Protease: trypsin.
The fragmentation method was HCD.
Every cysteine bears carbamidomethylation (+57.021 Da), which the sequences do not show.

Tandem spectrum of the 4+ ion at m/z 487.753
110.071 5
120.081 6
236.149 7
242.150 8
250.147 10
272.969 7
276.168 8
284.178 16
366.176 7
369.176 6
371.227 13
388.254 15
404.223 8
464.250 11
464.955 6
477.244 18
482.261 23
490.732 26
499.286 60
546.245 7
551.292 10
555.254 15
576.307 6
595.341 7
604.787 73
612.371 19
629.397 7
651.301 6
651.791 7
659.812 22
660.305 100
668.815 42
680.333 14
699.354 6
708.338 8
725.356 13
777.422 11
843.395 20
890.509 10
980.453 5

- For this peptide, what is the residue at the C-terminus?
  R = arginine.

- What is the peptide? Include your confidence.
  KELQIQVEHYEFQTR 99%

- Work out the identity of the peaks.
  y10-NH3++ 660.305, y9++ 604.787, b4+ 499.286, y10++ 668.815, y7++ 490.732, b4-NH3+ 482.261, y10-H2O++ 659.812, y6+ 843.395, b5+ 612.371, y8++ 555.254, y5+ 680.333, b3+ 371.227, y11++ 725.356, b4++ 250.147, y4+ 551.292, y3+ 404.223, LQ internal 242.150, y2+ 276.168, VEH internal 366.176, b5-NH3+ 595.341, y8-H2O++ 546.245, imm. F 120.081, b11++ 699.354, y7+ 980.453, imm. H 110.071